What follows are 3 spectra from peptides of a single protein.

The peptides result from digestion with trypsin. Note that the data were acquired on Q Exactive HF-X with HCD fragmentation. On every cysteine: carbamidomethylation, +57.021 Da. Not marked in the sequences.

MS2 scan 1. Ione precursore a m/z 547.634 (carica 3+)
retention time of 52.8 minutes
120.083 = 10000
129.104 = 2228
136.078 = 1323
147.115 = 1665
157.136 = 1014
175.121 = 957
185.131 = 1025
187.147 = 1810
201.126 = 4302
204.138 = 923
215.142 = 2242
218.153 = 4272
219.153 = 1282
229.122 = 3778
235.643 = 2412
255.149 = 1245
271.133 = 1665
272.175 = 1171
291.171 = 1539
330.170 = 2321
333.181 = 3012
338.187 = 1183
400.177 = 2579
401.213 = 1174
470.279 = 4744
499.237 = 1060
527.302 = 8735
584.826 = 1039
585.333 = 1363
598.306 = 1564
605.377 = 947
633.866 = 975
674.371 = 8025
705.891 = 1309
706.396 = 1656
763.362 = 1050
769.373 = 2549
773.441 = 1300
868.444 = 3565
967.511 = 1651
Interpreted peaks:
* 175.121 = y1
* 272.175 = y2
* 470.279 = y4
* 235.643 = y4++
* 527.302 = y5
* 674.371 = y6
* 773.441 = y7
* 499.237 = b4
* 598.306 = b5
* 769.373 = b8
* 868.444 = b9
* 967.511 = b10
* 255.149 = y2-NH3
* 120.083 = immonium F
Interpretation: SPQWVGGGVVFGPTPR (prob. 0.90)

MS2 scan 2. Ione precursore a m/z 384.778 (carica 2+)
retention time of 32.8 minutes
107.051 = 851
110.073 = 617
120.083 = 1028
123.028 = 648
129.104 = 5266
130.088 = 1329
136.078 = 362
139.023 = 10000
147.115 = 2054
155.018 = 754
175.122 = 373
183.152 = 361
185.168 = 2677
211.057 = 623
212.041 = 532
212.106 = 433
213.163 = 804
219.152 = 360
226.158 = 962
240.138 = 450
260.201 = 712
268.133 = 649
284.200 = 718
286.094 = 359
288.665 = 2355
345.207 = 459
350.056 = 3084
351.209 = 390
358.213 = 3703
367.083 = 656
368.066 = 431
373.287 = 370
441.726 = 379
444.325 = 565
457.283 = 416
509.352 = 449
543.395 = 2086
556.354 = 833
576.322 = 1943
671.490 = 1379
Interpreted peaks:
* 147.115 = y1
* 260.201 = y2
* 373.287 = y3
* 444.325 = y4
* 543.395 = y5
* 671.490 = y6
* 226.158 = b2
* 509.352 = b5
* 129.104 = y1-H2O
* 130.088 = y1-NH3
Interpretation: PKVALLK (prob. 0.99)

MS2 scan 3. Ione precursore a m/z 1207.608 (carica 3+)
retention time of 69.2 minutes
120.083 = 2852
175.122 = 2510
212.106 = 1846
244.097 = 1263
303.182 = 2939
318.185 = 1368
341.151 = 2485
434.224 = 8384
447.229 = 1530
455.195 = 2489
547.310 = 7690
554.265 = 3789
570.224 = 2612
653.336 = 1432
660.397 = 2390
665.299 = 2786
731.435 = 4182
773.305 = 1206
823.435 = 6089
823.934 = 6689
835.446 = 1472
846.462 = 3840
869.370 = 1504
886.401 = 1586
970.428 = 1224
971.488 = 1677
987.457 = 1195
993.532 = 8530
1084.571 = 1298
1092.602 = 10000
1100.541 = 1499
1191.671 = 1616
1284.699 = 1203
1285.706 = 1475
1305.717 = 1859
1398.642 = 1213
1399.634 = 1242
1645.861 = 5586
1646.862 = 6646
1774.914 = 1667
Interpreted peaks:
* 175.122 = y1
* 303.182 = y2
* 434.224 = y3
* 547.310 = y4
* 660.397 = y5
* 731.435 = y6
* 846.462 = y7
* 993.532 = y8
* 1092.602 = y9
* 1191.671 = y10
* 1305.717 = y11
* 1645.861 = y14
* 823.435 = y14++
* 1774.914 = y15
* 244.097 = b2
* 886.401 = b9
* 987.457 = b10
* 1100.541 = b11
* 570.224 = b6-NH3
* 869.370 = b9-NH3
* 970.428 = b10-NH3
* 1398.642 = b14-H2O
* 212.106 = internal-PN
* 318.185 = internal-IFG
* 341.151 = internal-EPN
* 447.229 = internal-FGIE
* 455.195 = internal-PNEN
* 554.265 = internal-PNENV
* 653.336 = internal-PNENVV
* 120.083 = immonium F
* 823.934 = y14++ M+1
* 1399.634 = b14-H2O M+1
* 1646.862 = y14 M+1
Interpretation: QDGTNAGELTLNDSIFGIEPNENVVFDAIIMQR (prob. 0.99)

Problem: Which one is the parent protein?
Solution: Large ribosomal subunit protein uL4 (rplD, A0A1D2KCZ3, Brochothrix thermosphacta).

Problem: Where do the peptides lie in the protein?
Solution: PKVALLK (2-8), QDGTNAGELTLNDSIFGIEPNENVVFDAIIMQR (9-41), SPQWVGGGVVFGPTPR (80-95).

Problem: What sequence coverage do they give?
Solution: They cover 56 of 207 residues (27%).